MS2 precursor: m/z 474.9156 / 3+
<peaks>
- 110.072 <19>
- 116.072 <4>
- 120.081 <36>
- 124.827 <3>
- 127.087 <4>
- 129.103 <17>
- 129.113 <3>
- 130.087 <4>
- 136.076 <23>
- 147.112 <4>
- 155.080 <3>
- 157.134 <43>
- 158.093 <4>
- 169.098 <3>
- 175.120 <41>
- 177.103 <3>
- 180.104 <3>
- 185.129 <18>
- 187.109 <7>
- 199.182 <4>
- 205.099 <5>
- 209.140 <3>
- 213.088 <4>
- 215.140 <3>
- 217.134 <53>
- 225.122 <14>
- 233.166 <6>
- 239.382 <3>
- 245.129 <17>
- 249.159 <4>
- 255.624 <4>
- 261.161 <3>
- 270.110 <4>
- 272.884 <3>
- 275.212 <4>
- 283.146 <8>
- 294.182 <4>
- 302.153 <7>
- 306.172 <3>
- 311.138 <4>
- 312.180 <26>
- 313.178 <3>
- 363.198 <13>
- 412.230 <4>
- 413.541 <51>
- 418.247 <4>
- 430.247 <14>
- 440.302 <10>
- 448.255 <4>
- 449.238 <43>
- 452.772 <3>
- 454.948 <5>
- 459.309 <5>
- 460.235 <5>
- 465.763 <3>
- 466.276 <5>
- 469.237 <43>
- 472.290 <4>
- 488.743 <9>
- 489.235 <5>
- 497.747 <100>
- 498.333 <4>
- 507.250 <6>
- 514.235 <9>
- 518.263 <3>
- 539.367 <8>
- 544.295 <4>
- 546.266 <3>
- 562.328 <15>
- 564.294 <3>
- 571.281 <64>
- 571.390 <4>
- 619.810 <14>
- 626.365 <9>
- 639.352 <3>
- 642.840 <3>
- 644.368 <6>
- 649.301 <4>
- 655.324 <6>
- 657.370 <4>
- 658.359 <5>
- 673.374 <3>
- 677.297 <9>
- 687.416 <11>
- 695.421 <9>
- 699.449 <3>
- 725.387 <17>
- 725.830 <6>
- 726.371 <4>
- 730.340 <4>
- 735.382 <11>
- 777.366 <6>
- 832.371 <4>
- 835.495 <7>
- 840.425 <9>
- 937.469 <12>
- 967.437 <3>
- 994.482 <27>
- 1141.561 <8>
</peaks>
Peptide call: LAPFGPDYLHHR (99%)
Mods: none; Formula: C67H95N19O16; Monoisotopic mass: 1421.7204 Da; Matched intensity: 72%; Bond coverage: 11 of 11; From protein: Secondary thiamine-phosphate synthase enzyme (SAMN02745219_00240, A0A1M6AQN3)
Fragment assignments: 175.120 (y1) | 312.180 (y2) | 449.238 (y3) | 225.122 (y3^2+) | 562.328 (y4) | 725.387 (y5) | 363.198 (y5^2+) | 840.425 (y6) | 937.469 (y7) | 469.237 (y7^2+) | 994.482 (y8) | 497.747 (y8^2+) | 1141.561 (y9) | 571.281 (y9^2+) | 619.810 (y10^2+) | 413.541 (y10^3+) | 655.324 (y11^2+) | 185.129 (b2) | 158.093 (y1-17) | 460.235 (y7-18^2+) | 488.743 (y8-18^2+) | 489.235 (y8-17^2+) | 157.134 (a2) | 127.087 (int GP-28) | 155.080 (int GP) | 169.098 (int AP) | 177.103 (int FG-28) | 205.099 (int FG) | 213.088 (int PD) | 217.134 (int PF-28) | 245.129 (int PF) | 270.110 (int GPD) | 302.153 (int PFG) | 514.235 (int PFGPD) | 677.297 (int PFGPDY) | 110.072 (immonium H) | 120.081 (immonium F) | 129.113 (immonium R) | 136.076 (immonium Y)

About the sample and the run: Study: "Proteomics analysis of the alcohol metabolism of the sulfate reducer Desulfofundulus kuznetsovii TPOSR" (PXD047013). Source organism: Desulfofundulus sp. TPOSR. Experimental condition: strain: TPOSR (DSM 110707); genome: GCF_011393055.1; material: cells; treatment: lactate (20 mM) as electron donor; time: mid-exponential phase. Peptides were generated by digestion with trypsin. How were the spectra acquired? On Orbitrap Exploris 480, using HCD.